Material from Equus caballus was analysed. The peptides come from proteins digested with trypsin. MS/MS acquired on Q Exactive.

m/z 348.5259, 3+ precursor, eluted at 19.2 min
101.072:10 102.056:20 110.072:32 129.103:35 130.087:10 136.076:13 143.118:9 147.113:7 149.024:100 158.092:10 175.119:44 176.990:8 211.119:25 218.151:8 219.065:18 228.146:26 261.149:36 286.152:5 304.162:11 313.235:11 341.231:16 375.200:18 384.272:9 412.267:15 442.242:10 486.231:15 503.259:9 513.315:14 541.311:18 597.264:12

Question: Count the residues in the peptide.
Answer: The peptide is 9 residues long.

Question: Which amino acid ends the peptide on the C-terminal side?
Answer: R (arginine).

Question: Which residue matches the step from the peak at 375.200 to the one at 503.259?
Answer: With a residue mass of 128.059, glutamine (Q) matches the gap of 128.059.

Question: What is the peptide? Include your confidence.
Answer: ARLAEQAER
Posterior probability: 0.99

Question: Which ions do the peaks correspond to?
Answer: 101.072 imm Q, 102.056 imm E, 158.092 y1-NH3, 175.119 y1, 211.119 b2-NH3, 228.146 b2, 286.152 y2-H2O, 304.162 y2, 313.235 a3, 341.231 b3, 375.200 y3, 384.272 a4, 412.267 b4, 486.231 y4-NH3, 503.259 y4, 513.315 a5, 541.311 b5

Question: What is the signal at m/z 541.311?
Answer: The peak at m/z 541.311 is assigned to b5, which represents the first 5 residues (ARLAE), charge 1+.